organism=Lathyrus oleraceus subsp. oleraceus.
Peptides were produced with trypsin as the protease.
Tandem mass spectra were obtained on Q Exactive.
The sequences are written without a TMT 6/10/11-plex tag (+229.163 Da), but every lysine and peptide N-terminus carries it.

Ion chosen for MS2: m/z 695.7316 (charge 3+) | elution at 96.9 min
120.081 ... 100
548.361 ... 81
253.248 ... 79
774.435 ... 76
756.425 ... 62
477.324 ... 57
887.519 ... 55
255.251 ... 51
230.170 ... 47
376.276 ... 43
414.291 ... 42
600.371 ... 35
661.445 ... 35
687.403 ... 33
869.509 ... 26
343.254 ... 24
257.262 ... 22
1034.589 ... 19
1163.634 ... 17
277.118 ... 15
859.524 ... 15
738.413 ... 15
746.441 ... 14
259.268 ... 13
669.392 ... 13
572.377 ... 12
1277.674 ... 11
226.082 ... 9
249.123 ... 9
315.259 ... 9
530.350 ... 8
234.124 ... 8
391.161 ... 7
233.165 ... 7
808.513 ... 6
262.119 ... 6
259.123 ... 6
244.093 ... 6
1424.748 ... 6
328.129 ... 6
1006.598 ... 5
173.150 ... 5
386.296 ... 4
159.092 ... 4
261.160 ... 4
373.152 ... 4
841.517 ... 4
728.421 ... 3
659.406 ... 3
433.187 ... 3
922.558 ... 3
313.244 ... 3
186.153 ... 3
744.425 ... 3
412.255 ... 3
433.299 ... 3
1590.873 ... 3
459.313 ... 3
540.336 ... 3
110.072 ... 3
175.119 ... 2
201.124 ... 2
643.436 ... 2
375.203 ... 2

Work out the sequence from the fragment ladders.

From precursor m/z 695.7316 and charge 3+, the neutral mass comes to 2084.173 Da.

y ladder, starting at 19.018 for water plus a proton, read from the C-terminus:
y1 376.276: +357.258 = K(+229.16)
y2 477.324: +101.048 = T
y3 548.361: +71.037 = A
y4 661.445: +113.084 = L/I
y5 808.513: +147.068 = F
y6 922.558: +114.045 = N
Difference between MH+ and the last y ion: 1162.62 = a stretch that the mass alone does not identify

With a proton (1.007) as the starting point, the b ladder from the N-terminus reads:
b1 343.254: +342.247 = L/I with the terminal +229.16
b2 414.291: +71.037 = A
b3 600.371: +186.080 = W
b4 687.403: +87.032 = S
b5 774.435: +87.032 = S
b6 887.519: +113.084 = L/I
b7 1034.589: +147.070 = F
b8 1163.634: +129.045 = E
b9 1277.674: +114.040 = N
b10 1424.748: +147.074 = F

The sequence assigned to this spectrum is LAWSSLFENFLATK, and its computed mass is 2084.171 Da. Telling L from I takes more than these masses.

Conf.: 0.99
Ion assignments: 120.08 is imm. F, 159.09 is imm. W, 201.12 is int. SL, 226.08 is int. EN-H2O, 230.17 is tag ion, 233.17 is int. LF-CO, 234.12 is int. NF-CO, 244.09 is int. EN, 249.12 is int. FE-CO, 261.16 is int. LF, 262.12 is int. NF, 277.12 is int. FE, 315.26 is a1, 343.25 is b1, 373.15 is int. FEN-H2O, 375.20 is int. NFL, 376.28 is y1, 386.30 is a2, 391.16 is int. FEN, 414.29 is b2, 459.31 is y2-H2O, 477.32 is y2, 530.35 is y3-H2O, 548.36 is y3, 572.38 is a3, 600.37 is b3, 643.44 is y4-H2O, 659.41 is a4, 661.45 is y4, 669.39 is b4-H2O, 687.40 is b4, 746.44 is a5, 756.43 is b5-H2O, 774.44 is b5, 808.51 is y5, 859.52 is a6, 869.51 is b6-H2O, 887.52 is b6, 922.56 is y6, 1006.60 is a7, 1034.59 is b7, 1163.63 is b8, 1277.67 is b9, 1424.75 is b10